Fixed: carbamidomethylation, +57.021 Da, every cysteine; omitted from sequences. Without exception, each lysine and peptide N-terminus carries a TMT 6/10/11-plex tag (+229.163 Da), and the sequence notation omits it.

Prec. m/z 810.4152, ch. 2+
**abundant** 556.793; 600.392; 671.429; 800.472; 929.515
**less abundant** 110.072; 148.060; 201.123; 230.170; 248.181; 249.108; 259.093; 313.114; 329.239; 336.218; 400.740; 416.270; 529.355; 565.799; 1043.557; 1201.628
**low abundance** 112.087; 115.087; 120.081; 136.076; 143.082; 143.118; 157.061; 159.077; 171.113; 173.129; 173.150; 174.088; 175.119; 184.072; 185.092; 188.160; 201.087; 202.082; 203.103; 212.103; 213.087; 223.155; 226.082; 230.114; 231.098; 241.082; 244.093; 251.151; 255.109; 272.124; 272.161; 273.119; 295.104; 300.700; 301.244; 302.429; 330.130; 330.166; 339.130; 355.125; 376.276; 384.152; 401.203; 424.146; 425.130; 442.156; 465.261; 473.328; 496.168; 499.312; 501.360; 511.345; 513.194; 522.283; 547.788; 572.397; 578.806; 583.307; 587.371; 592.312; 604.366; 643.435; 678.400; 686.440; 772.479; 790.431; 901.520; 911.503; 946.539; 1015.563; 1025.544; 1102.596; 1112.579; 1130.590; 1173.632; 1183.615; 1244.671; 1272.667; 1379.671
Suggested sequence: VSIAAEENSAAVTE (99%)
Mods: only the fixed ones | Calculated monoisotopic mass: 1618.8253 Da | Backbone bonds with an ion: 13 of 13 | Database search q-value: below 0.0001 | Order not shown by the fragments: none
Assigned peaks: 148.060 [y1], 249.108 [y2], 329.239 [b1], 416.270 [b2], 529.355 [b3], 600.392 [b4], 671.429 [b5], 800.472 [b6], 929.515 [b7], 1043.557 [b8], 1130.590 [b9], 1201.628 [b10], 1272.667 [b11], 231.098 [y2-H2O], 330.166 [y3-H2O], 401.203 [y4-H2O], 511.345 [b3-H2O], 911.503 [b7-H2O], 1025.544 [b8-H2O], 1112.579 [b9-H2O], 1183.615 [b10-H2O], 301.244 [a1], 501.360 [a3], 572.397 [a4], 643.435 [a5], 772.479 [a6], 901.520 [a7], 1015.563 [a8], 1102.596 [a9], 1173.632 [a10], 1244.671 [a11], 115.087 [int. AA-CO], 143.082 [int. AA], 143.118 [int. AV-CO], 159.077 [int. SA], 171.113 [int. AV], 173.129 [int. SI-CO], 174.088 [int. NS-CO], 184.072 [int. NS-H2O], 201.087 [int. AE], 201.123 [int. SI], 202.082 [int. NS], 212.103 [int. SAA-H2O], 226.082 [int. EN-H2O], 230.114 [int. SAA], 241.082 [int. EE-H2O], 244.093 [int. EN], 255.109 [int. NSA-H2O], 259.093 [int. EE], 272.124 [int. AAE], 272.161 [int. SIA], 273.119 [int. NSA], 330.130 [int. AEE], 230.170 [tag ion]

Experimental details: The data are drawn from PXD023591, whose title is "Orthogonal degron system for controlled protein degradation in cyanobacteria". This sample is of Synechococcus elongatus PCC 7942 = FACHB-805 origin. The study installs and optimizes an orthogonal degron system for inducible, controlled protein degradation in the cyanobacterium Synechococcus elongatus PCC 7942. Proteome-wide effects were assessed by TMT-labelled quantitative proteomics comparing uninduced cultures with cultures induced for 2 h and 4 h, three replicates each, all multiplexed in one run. Experimental condition: strain: PCC 7942; method: TMT labelling, nanoLC-MS/MS Q Exactive HF-X, HCD DDA; mixed conditions: uninduced, 2 h induced, 4 h induced degron system (3 replicates each). The proteins had been digested by trypsin.